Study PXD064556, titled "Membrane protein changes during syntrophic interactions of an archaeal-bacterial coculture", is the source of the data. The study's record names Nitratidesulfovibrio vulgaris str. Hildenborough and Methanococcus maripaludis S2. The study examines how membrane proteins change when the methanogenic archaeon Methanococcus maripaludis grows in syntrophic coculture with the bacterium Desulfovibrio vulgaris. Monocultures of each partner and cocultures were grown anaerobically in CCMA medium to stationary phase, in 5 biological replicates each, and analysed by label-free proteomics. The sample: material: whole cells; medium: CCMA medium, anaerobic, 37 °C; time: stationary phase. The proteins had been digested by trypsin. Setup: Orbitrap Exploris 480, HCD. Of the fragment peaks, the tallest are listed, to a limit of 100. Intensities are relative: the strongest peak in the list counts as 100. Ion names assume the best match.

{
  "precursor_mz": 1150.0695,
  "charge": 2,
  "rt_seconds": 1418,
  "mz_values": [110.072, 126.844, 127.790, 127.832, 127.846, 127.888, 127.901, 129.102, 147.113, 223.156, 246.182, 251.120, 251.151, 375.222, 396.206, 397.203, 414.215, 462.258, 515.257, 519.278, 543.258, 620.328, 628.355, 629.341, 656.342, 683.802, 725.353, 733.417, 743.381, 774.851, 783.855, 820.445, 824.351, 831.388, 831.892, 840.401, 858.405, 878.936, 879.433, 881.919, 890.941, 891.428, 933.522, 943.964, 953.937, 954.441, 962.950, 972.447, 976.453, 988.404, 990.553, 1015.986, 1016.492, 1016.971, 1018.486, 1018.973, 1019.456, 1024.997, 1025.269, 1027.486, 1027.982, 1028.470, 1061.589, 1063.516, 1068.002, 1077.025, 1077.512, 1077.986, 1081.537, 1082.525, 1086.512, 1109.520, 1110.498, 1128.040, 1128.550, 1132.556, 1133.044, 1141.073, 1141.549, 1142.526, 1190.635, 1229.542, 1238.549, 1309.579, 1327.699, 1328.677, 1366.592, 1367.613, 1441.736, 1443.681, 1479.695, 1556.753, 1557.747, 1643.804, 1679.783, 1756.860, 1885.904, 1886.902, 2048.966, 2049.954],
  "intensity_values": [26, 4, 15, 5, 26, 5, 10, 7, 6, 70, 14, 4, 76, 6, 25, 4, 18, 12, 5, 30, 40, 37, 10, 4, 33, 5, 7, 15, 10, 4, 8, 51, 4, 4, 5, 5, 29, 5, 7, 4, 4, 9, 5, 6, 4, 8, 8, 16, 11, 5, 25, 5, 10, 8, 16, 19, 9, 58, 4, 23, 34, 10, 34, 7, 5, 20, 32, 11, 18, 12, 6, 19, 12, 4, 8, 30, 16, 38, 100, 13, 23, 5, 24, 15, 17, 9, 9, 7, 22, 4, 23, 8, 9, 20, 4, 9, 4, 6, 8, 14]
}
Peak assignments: 147.113 [y1], 246.182 [y2], 375.222 [y3], 462.258 [y4], 519.278 [y5], 620.328 [y6], 733.417 [y7], 820.445 [y8], 933.522 [y9], 990.553 [y10], 1061.589 [y11], 1190.635 [y12], 1327.699 [y13], 1441.736 [y14], 1556.753 [y15], 1643.804 [y16], 1756.860 [y17], 878.936 [y17^2+], 1885.904 [y18], 2048.966 [y19], 1024.997 [y19^2+], 1081.537 [y20^2+], 251.151 [b2], 414.215 [b3], 543.258 [b4], 656.342 [b5], 743.381 [b6], 858.405 [b7], 972.447 [b8], 1109.520 [b9], 1238.549 [b10], 1309.579 [b11], 1366.592 [b12], 683.802 [b12^2+], 1479.695 [b13], 783.855 [b14^2+], 1679.783 [b15], 840.401 [b15^2+], 890.941 [b16^2+], 962.950 [b18^2+], 1027.486 [b19^2+], 1077.025 [b20^2+], 129.102 [y1-H2O], 1015.986 [y19-H2O^2+], 1016.492 [y19-NH3^2+], 396.206 [b3-H2O], 725.353 [b6-H2O], 954.441 [b8-H2O], 774.851 [b14-H2O^2+], 831.388 [b15-H2O^2+], 831.892 [b15-NH3^2+], 881.919 [b16-H2O^2+], 953.937 [b18-H2O^2+], 1018.486 [b19-H2O^2+], 1018.973 [b19-NH3^2+], 1068.002 [b20-H2O^2+], 223.156 [a2], 1141.073 [precursor-H2O^2+], 1141.549 [precursor-NH3^2+], 110.072 [immonium H], 879.433 [y17^2+ 13C], 1027.982 [b19^2+ 13C], 1557.747 [y15 13C], 1886.902 [y18 13C], 2049.954 [y19 13C]
Rank 1: HIYELSDNHEAGISLTGSEVK (prob. 99%)
Mods: none | Calculated monoisotopic mass: 2298.1128 Da | Mass error: +5.1 ppm | Explained intensity: 79% | Backbone bonds with an ion: 20 of 20 | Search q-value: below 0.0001 | Protein match: SsrA-binding protein (smpB, Q72DV1) | Protein positions: 19-39 | Taxon: Nitratidesulfovibrio vulgaris | Neutral mass: 2298.124 Da